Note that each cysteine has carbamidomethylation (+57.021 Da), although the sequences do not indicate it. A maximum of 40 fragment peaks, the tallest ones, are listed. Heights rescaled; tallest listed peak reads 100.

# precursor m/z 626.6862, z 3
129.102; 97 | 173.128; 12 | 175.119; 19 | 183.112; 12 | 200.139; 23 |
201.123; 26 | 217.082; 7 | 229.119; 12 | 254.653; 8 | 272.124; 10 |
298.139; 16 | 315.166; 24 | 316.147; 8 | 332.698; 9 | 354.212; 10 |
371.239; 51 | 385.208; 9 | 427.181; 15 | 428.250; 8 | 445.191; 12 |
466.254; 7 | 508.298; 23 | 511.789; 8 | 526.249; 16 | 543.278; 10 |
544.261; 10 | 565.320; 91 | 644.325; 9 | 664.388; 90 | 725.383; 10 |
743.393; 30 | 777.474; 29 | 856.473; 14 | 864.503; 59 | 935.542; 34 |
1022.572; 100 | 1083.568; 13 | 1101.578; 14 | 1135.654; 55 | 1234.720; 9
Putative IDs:
1) AKDIDTVISASIVGHPVR 98%
Mods: none; Chemical formula: C82H140N24O26; Monoisotopic mass: 1877.0371 Da; Protein match: Probable nitronate monooxygenase (fabK, A0AAX1K2D7); Measured neutral mass: 1877.037 Da
Fragment ions: y1 (175.12); y3 (371.24); y4 (508.30); y4 2+ (254.65); y5 (565.32); y6 (664.39); y6 2+ (332.70); y7 (777.47); y8 (864.50); y9 (935.54); y10 (1022.57); y10 2+ (511.79); y11 (1135.65); y12 (1234.72); b2 (200.14); b3 (315.17); b4 (428.25); b5 (543.28); b6 (644.33); b7 (743.39); b8 (856.47); b11 (1101.58); y3-NH3 (354.21); b2-NH3 (183.11); b3-NH3 (298.14); b5-NH3 (526.25); b7-H2O (725.38); b11-H2O (1083.57); int TV-CO (173.13); int TV (201.12); int DT (217.08); int DI (229.12); int DIDT (445.19)

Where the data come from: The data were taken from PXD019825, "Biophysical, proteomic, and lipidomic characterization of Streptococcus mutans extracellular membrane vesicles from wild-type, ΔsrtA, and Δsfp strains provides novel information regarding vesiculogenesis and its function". The sample was sourced from Streptococcus mutans serotype C. Conditions of this sample: material: cytoplasmic membrane; medium: Terleckyj defined medium; genotype: srtA deletion. Protease used: trypsin. The mass spectrometer was Q Exactive HF.